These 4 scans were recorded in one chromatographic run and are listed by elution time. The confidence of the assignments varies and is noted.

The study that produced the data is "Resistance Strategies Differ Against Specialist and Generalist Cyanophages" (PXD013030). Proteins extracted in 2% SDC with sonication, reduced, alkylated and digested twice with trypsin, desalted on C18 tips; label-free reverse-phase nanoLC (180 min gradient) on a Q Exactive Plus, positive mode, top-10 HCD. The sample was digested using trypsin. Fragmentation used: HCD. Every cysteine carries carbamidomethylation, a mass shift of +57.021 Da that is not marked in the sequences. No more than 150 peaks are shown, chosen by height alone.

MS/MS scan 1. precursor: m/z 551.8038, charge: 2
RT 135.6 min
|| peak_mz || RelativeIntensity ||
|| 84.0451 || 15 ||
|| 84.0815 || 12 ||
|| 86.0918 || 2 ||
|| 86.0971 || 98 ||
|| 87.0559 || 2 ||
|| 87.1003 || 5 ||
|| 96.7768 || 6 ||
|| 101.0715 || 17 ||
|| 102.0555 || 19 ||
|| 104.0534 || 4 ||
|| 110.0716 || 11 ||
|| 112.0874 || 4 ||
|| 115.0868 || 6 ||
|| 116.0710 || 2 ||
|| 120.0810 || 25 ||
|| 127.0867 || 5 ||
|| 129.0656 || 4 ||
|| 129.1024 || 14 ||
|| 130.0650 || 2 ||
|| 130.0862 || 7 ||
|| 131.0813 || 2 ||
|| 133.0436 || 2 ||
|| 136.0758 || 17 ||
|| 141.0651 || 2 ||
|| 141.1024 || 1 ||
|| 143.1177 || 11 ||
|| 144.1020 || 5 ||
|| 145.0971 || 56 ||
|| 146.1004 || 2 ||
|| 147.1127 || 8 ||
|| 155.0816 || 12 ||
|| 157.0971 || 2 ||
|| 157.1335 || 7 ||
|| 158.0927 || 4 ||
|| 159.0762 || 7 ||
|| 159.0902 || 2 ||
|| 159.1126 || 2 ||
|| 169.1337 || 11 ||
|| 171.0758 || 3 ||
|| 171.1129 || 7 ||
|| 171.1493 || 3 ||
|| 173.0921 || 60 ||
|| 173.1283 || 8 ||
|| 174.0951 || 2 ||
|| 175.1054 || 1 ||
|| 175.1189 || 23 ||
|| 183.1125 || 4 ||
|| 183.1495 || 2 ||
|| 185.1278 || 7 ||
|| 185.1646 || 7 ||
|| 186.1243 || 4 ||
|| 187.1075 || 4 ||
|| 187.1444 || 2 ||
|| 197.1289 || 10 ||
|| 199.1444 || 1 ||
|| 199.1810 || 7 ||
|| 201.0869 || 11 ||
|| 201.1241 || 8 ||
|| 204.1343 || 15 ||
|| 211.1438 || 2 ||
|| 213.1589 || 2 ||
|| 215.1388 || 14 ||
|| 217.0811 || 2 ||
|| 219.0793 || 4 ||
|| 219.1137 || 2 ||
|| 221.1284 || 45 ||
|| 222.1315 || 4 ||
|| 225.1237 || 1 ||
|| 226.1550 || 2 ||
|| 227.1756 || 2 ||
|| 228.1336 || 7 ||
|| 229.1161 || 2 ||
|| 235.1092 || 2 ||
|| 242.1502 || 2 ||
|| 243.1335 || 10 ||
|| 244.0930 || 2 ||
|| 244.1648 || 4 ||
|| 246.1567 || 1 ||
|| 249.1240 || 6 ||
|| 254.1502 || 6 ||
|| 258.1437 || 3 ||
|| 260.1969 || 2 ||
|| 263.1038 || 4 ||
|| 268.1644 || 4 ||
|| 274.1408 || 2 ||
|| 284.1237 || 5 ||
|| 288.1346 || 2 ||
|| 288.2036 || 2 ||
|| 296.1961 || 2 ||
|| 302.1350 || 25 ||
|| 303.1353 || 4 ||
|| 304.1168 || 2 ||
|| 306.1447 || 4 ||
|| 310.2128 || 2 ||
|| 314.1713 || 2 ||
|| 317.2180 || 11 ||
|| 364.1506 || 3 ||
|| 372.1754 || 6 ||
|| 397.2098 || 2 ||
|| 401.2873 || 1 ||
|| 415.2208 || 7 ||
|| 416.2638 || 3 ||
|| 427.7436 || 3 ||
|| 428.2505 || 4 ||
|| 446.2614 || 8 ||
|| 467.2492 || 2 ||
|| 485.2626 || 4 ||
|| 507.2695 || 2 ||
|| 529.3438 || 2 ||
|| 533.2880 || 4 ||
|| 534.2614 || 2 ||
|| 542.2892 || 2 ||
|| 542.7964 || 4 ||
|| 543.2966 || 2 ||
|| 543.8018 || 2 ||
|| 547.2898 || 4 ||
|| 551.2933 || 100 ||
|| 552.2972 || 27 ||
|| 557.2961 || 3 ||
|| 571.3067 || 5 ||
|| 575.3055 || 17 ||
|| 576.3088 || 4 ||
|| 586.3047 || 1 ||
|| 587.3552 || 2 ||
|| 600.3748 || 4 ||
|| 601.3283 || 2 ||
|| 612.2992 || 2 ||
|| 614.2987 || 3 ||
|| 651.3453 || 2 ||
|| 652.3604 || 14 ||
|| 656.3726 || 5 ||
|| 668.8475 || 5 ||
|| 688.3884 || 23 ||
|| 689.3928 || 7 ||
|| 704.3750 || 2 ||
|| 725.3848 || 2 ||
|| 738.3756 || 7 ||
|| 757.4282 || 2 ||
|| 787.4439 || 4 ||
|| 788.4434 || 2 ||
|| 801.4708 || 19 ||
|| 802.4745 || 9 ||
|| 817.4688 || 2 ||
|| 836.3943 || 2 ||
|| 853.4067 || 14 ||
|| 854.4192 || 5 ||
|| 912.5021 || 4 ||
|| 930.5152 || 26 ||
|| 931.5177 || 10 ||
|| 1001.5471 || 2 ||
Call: TAEIIEEIGK (99%)
Modified residues: none | Share of listed intensity explained: 51% | Neutral mass: 1101.593 Da
Fragment annotation: imm(L/I) at 86.0971 | b2 at 173.0921 | a2 at 145.0971 | y8 at 930.5152 | b3 at 302.1350 | y6 at 688.3884 | y7 at 801.4708 | imm(E) at 102.0555 | y5 at 575.3055 | imm(E-H2O) at 84.0451 | y2 at 204.1343 | internal-EI-CO at 215.1388 | y1-H2O at 129.1024 | imm(K-NH3) at 84.0815 | b2-H2O at 155.0816 | y3 at 317.2180 | internal-AE at 201.0869 | internal-IG-CO at 143.1177 | y8 13C at 931.5177 | internal-EI at 243.1335 | y7 13C at 802.4745 | y1 at 147.1127 | y4 at 446.2614 | internal-IG at 171.1129 | y1-NH3 at 130.0862 | b4 at 415.2208 | y6 13C at 689.3928 | internal-II-CO at 199.1810 | internal-IEE at 372.1754 | imm(L/I) 13C at 87.1003 | b3-H2O at 284.1237 | y8-H2O at 912.5021 | y4-H2O at 428.2505 | y2-H2O at 186.1243 | precursor-H2O 2+ at 542.7964 | y2-NH3 at 187.1075 | b3 13C at 303.1353 | y5 13C at 576.3088 | internal-EIIE at 485.2626 | y5-H2O at 557.2961 | internal-II at 227.1756 | internal-AEI at 314.1713 | y9 at 1001.5471 | precursor-H2O 2+ 13C at 543.2966 | b2 13C at 174.0951 | a3 at 274.1408 | b4-H2O at 397.2098 | a2 13C at 146.1004 | precursor-H2O 2+ 13C2 at 543.8018 | internal-EI-H2O at 225.1237

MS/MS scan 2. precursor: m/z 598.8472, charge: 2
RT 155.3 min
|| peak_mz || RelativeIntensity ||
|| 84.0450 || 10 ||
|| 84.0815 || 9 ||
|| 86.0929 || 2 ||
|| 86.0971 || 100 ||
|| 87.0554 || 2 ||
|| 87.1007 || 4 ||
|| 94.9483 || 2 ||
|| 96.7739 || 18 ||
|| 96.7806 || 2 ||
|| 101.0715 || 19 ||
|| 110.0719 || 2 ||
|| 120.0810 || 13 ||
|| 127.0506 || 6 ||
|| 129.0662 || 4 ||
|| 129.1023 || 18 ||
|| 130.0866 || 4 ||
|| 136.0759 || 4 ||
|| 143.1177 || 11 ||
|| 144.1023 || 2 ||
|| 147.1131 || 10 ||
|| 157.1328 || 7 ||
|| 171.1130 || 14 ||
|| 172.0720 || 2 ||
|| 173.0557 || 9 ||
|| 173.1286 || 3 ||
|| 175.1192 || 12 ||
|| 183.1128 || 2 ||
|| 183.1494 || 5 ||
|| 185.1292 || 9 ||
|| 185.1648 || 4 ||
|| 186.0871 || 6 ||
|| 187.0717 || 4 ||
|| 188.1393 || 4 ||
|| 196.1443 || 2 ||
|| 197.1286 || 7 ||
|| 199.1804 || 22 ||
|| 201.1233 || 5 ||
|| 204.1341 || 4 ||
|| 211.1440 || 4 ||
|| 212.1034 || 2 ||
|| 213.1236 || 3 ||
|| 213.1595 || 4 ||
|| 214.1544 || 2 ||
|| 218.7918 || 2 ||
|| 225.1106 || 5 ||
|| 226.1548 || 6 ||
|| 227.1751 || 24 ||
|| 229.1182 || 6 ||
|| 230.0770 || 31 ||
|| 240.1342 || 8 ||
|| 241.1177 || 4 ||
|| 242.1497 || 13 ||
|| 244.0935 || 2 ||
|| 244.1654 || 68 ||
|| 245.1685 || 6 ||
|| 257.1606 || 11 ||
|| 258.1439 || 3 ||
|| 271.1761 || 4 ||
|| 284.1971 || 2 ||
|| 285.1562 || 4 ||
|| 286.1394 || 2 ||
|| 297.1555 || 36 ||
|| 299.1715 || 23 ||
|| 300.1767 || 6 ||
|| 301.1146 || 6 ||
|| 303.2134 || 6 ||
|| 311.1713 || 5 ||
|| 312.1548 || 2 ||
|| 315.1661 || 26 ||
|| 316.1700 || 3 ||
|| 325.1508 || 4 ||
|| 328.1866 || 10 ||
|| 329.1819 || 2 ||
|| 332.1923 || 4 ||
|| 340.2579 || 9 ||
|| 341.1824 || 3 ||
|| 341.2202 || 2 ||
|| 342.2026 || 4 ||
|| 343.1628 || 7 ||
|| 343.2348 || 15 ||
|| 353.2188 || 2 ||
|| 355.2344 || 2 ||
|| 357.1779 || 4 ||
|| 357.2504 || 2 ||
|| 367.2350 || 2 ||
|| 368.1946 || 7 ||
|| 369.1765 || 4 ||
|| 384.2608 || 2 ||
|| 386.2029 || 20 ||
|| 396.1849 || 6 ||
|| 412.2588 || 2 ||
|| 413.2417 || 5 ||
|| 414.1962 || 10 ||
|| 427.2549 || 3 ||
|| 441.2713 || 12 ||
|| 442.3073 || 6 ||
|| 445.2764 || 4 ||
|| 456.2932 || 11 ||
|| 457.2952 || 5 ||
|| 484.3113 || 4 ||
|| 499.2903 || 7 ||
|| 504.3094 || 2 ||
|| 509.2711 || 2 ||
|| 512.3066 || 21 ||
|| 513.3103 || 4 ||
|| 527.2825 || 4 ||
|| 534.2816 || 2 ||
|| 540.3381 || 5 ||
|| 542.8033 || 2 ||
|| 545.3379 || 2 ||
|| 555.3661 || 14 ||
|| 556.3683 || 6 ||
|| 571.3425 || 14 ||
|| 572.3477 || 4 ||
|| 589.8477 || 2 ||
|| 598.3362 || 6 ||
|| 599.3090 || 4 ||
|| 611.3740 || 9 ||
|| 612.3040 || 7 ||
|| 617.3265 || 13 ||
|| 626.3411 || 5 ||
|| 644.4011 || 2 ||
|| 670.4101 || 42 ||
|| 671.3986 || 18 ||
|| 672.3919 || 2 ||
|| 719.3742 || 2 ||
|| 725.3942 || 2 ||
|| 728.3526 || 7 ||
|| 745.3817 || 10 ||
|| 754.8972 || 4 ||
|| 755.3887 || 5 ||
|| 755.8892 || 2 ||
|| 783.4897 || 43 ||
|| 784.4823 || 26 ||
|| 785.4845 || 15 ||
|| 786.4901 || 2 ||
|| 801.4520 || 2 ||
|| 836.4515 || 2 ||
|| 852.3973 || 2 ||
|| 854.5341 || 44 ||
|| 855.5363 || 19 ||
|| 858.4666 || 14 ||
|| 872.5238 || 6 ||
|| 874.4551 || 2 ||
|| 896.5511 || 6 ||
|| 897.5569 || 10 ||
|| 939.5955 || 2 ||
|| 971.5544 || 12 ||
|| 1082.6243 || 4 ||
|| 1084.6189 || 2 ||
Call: GDGLALVEVVPK (60%) or GDGLAIVEVVPK (40%)
These differ only by I and L, which have the same mass.
Neutral mass: 1195.680 Da
Fragment annotation for the leading candidate: imm(L/I) at 86.0971 | y2 at 244.1654 | y8 at 854.5341 | y7 at 783.4897 | y6 at 670.4101 | b3 at 230.0770 | a4 at 315.1661 | a5 at 386.2029 | y8 13C at 855.5363 | y1-H2O at 129.1023 | y3 at 343.2348 | y5 at 571.3425 | internal-GLA at 242.1497 | internal-LVEV at 441.2713 | imm(E-H2O) at 84.0450 | b5 at 414.1962 | y1 at 147.1131 | internal-VEV at 328.1866 | imm(K-NH3) at 84.0815 | b2 at 173.0557 | a6 at 499.2903 | b4 at 343.1628 | b5-H2O at 396.1849 | y4 at 442.3073 | y2-H2O at 226.1548 | y2 13C at 245.1685 | internal-ALVE at 413.2417 | b7 at 626.3411 | b8 at 755.3887 | internal-DGLA at 357.1779 | y1-NH3 at 130.0866 | b4-H2O at 325.1508 | b6 at 527.2825 | y9 2+ at 484.3113 | internal-LVE at 342.2026 | y5 13C at 572.3477 | imm(L/I) 13C at 87.1007 | internal-VEVV at 427.2549 | a4 13C at 316.1700 | b9-H2O at 836.4515 | internal-DGL at 286.1394 | y10-NH3 2+ at 504.3094 | internal-GLAL at 355.2344 | internal-ALV at 284.1971 | precursor-H2O 2+ at 589.8477 | b6-H2O at 509.2711

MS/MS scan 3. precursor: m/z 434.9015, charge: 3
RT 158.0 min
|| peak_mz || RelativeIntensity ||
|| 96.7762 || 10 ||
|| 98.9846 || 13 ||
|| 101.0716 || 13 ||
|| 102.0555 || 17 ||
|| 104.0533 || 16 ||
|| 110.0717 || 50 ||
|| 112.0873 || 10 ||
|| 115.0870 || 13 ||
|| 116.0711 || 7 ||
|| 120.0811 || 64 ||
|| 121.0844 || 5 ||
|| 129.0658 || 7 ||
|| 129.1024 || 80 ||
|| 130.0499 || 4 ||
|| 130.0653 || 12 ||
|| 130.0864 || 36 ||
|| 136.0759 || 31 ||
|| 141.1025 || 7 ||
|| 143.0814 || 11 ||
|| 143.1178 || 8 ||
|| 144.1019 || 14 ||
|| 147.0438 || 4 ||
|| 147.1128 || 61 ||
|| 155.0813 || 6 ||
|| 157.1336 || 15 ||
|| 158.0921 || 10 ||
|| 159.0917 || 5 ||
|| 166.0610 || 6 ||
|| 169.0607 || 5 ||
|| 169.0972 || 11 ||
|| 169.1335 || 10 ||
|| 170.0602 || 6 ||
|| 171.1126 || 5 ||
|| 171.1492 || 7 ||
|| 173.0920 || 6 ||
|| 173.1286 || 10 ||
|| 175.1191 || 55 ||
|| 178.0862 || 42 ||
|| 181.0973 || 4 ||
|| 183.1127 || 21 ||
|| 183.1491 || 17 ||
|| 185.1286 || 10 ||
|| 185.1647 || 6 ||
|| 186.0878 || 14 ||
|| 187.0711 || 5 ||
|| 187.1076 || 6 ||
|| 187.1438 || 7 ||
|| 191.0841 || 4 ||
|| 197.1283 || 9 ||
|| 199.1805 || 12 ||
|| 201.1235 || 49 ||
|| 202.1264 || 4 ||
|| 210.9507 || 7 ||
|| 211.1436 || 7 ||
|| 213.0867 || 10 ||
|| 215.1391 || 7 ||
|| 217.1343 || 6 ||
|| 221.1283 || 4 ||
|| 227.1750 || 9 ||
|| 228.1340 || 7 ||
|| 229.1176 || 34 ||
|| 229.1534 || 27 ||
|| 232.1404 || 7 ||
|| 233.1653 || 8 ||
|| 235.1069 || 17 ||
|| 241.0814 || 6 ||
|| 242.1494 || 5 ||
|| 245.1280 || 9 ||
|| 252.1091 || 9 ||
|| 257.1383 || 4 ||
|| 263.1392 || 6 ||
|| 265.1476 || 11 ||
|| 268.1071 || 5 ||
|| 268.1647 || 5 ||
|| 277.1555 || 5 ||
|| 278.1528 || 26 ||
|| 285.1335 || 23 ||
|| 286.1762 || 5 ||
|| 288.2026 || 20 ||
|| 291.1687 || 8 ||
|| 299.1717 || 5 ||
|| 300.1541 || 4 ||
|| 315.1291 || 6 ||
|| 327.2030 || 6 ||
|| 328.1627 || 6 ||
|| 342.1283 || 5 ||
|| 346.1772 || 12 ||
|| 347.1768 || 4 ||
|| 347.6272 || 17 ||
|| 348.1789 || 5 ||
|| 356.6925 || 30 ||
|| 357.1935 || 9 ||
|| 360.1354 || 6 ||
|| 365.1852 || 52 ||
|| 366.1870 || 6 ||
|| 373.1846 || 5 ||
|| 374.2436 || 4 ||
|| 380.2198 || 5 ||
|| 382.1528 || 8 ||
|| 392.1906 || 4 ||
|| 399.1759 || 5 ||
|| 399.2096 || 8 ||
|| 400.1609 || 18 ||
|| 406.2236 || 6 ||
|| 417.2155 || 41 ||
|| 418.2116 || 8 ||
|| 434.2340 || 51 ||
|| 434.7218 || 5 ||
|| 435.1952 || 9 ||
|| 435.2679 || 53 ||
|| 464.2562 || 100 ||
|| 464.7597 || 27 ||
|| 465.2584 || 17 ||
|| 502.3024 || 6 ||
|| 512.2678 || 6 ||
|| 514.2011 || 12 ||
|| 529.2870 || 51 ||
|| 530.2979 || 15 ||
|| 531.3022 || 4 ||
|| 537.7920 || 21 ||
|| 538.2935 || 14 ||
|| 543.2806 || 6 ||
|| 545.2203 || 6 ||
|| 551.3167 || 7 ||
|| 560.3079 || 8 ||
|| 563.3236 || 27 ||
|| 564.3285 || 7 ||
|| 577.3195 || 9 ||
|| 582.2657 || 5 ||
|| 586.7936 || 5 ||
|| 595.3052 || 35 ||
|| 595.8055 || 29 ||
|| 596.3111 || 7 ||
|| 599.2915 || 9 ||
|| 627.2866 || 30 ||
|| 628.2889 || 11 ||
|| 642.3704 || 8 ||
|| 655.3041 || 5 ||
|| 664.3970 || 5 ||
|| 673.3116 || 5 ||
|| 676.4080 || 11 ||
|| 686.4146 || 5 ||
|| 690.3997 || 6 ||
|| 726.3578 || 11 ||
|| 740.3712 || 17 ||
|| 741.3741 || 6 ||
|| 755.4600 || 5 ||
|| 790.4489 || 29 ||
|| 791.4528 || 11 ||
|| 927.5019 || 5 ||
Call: LDFHNIVVSMK (99%)
Modified residues: none | Share of listed intensity explained: 48% | Neutral mass: 1301.683 Da
Fragment annotation: y4 at 464.2562 | y1-H2O at 129.1024 | imm(F) at 120.0811 | y1 at 147.1128 | y3 at 365.1852 | imm(H) at 110.0717 | a2 at 201.1235 | internal-VVSM at 417.2155 | y1-NH3 at 130.0864 | y10 2+ at 595.3052 | b2 at 229.1176 | b5 at 627.2866 | y10 2+ 13C at 595.8055 | y7 at 790.4489 | y5 at 563.3236 | y2 at 278.1528 | internal-FH at 285.1335 | y9 2+ at 537.7920 | internal-DFH at 400.1609 | y4 13C at 465.2584 | b6 at 740.3712 | imm(M) at 104.0533 | y9 2+ 13C at 538.2935 | internal-DFHN at 514.2011 | y7 13C at 791.4528 | internal-VS-H2O at 169.0972 | b5 13C at 628.2889 | y6 at 676.4080 | internal-HN at 252.1091 | a5 at 599.2915 | internal-NI at 228.1340 | y10 2+ 13C2 at 596.3111 | y5 13C at 564.3285 | y3 13C at 366.1870 | b6 13C at 741.3741 | internal-VS at 187.1076 | internal-NIV at 327.2030 | internal-FHN at 399.1759 | internal-VVS at 286.1762 | y8 at 927.5019 | imm(F) 13C at 121.0844 | y10-NH3 2+ at 586.7936 | internal-VVS-H2O at 268.1647 | internal-FH-CO at 257.1383 | a2 13C at 202.1264 | y3-H2O at 347.1768

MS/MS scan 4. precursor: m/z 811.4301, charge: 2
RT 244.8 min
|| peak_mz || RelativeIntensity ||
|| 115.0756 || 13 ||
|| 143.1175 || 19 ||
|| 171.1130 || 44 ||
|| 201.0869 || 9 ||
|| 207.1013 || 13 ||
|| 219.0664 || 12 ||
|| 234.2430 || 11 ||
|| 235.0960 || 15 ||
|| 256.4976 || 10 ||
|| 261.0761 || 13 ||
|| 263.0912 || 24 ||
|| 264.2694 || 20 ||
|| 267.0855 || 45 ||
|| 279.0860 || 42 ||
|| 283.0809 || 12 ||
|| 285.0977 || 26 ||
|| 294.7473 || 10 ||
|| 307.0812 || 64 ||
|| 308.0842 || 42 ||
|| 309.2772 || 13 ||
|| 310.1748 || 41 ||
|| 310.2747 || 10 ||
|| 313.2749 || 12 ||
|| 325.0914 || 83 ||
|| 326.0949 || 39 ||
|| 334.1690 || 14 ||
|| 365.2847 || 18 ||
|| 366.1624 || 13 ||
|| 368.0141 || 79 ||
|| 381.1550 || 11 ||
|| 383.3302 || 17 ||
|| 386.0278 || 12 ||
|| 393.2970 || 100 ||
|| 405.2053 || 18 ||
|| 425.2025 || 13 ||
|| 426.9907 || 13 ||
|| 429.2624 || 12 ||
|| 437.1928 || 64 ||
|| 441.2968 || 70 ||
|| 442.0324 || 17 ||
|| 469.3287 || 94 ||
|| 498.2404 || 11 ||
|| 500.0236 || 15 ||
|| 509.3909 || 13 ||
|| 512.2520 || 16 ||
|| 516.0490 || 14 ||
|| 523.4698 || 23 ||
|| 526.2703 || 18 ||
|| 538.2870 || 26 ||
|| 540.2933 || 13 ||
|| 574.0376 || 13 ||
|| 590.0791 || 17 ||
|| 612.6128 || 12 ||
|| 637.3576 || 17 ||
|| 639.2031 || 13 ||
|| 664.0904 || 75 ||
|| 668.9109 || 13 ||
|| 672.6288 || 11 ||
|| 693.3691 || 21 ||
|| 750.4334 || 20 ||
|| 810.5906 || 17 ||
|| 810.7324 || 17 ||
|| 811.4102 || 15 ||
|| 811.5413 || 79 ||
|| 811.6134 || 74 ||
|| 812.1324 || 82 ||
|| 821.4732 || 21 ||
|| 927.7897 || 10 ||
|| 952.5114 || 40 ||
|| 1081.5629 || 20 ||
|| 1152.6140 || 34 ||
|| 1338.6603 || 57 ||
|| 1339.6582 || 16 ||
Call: GLLGEAEMALVLDYK (99%)
Modified residues: none | Share of listed intensity explained: 18% | Neutral mass: 1620.846 Da
Fragment annotation: y12 at 1338.6603 | b2 at 171.1130 | y2 at 310.1748 | y8 at 952.5114 | y10 at 1152.6140 | y4 at 538.2870 | y7 at 821.4732 | y6 at 750.4334 | y9 at 1081.5629 | a2 at 143.1175 | y5 at 637.3576 | y12 13C at 1339.6582 | y3 at 425.2025